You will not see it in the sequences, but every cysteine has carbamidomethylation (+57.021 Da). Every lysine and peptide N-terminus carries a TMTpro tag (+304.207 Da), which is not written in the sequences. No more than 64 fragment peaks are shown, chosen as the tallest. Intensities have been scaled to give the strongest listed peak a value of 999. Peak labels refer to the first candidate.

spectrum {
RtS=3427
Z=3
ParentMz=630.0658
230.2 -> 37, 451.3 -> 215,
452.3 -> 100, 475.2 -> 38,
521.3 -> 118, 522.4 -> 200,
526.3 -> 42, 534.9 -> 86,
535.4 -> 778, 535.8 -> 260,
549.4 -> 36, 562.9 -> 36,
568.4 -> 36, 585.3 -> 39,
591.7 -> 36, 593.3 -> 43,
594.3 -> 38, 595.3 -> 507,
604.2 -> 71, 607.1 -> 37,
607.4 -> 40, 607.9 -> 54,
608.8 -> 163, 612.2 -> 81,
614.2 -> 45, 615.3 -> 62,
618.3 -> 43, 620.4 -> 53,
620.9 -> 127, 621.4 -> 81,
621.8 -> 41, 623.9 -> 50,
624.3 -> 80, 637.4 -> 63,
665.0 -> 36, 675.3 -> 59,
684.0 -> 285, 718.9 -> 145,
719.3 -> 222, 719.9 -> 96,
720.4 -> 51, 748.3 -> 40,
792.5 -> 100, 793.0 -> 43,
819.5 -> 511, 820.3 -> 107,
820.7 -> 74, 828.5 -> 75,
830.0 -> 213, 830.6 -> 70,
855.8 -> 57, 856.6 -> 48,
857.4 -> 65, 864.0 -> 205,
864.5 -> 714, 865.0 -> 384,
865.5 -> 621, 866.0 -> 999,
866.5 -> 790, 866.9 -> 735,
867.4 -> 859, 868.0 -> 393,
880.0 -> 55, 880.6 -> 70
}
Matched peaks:
mz,ion
451.3,y1
522.4,y2
621.4,y3
819.5,y5
718.9,y8 2+
637.4,b3
535.4,b4 2+
684.0,b7 2+
624.3,p-H2O 3+
820.3,y5 isotope
Best hit: FGQKPTVAK (confidence 0.99)
Formula: C69[13C]21H149N15[15N]6O21
Precursor error: -0.4 ppm
Intensity explained: 21%
Backbone bonds with an ion: 6 of 8
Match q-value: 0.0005
Protein's organism: Streptomyces formicae
Observed mass: 1887.176 Da
Order not shown by the fragments: G2-Q3, P5-T6

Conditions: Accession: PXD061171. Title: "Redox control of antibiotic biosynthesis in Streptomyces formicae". The sample comes from Streptomyces formicae. Sample details: material: whole-cell biomass; medium: SFM agar; time: 5 days growth. The sample was digested using trypsin. Instrument and fragmentation method: Orbitrap Eclipse, CID. Fragments were measured at unit resolution, so match them within 0.5 m/z.